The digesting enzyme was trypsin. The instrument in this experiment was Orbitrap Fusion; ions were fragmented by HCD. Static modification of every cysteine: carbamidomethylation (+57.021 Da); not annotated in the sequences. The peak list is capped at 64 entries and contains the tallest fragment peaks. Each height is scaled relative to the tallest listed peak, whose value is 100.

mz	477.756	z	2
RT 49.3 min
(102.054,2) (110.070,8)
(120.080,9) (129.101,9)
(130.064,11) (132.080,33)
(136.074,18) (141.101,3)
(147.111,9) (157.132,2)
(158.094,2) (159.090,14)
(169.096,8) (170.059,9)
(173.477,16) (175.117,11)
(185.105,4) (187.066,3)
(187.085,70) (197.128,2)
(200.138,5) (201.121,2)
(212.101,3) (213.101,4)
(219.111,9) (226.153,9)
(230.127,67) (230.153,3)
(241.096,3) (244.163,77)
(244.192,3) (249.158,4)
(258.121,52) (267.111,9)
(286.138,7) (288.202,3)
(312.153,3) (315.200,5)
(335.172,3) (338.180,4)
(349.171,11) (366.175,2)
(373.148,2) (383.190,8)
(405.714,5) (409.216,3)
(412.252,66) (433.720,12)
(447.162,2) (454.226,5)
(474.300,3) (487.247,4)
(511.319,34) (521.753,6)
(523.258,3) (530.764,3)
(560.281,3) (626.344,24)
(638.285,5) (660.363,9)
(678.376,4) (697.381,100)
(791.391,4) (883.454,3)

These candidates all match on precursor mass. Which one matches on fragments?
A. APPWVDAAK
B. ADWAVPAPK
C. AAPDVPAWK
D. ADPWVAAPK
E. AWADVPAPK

Candidate E, AWADVPAPK.

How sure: almost certain, 99%
Peak assignments:
* 147.11 = y1
* 244.16 = y2
* 315.20 = y3
* 412.25 = y4
* 511.32 = y5
* 626.34 = y6
* 697.38 = y7
* 883.45 = y8
* 258.12 = b2
* 129.10 = y1-H2O
* 226.15 = y2-H2O
* 433.72 = y8-NH3++
* 230.13 = a2
* 141.10 = int PA-CO
* 169.10 = int PA
* 197.13 = int VP
* 286.14 = int ADV
* 312.15 = int DVP
* 373.15 = int WAD
* 383.19 = int ADVP
* 159.09 = W immonium
Apparently also in the isolation window: HEVPPHIYSITDNAYR, 4+, precursor 478.74. Ions: y1 175.12, y2 338.18, b3 366.18, y3 409.22, y4 523.26, b5 560.28, y5 638.29